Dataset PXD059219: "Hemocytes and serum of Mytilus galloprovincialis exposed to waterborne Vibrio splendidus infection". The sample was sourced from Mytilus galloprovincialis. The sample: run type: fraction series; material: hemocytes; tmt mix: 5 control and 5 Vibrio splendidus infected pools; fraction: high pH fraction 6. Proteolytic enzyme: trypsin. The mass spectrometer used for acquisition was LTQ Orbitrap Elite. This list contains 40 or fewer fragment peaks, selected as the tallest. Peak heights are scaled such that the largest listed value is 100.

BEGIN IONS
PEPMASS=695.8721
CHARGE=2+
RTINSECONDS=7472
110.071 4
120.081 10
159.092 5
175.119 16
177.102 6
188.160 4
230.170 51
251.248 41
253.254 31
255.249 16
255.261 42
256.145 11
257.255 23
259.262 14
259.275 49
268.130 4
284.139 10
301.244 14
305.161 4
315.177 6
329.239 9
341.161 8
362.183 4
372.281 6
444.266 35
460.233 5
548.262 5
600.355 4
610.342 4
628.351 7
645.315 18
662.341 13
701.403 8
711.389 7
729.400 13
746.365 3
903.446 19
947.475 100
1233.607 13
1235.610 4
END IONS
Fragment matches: 175.12 [y1], 662.34 [y5], 947.48 [y8], 329.24 [b1], 444.27 [b2], 628.35 [b4], 729.40 [b5], 305.16 [y2-NH3], 362.18 [y3-NH3], 548.26 [y4-NH3], 645.32 [y5-NH3], 746.37 [y6-NH3], 610.34 [b4-H2O], 711.39 [b5-H2O], 301.24 [a1], 600.36 [a4], 701.40 [a5], 256.15 [internal PW-CO], 284.14 [internal PW], 341.16 [internal PWG], 120.08 [immonium F], 159.09 [immonium W], 230.17 [cleaved tag]
Putative peptide: [TMT6plex]-VDPSTPWGFR
Match confidence: 99%
Modifications: a TMT 6/10/11-plex tag on the N-terminus
Formula: C62[13C]4H96N15[15N]O17
Calculated monoisotopic mass: 1389.7244 Da
Mass error: +3.8 ppm
Intensity explained: 55%
Bonds covered: 5 of 9
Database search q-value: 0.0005
From protein: LIM domain-binding protein 3 (MGAL_10B071137, A0A8B6FJF6)
Residues: 13-22
Protein's organism: Mytilus galloprovincialis
Order taken from the database: P3-S4, P6-F9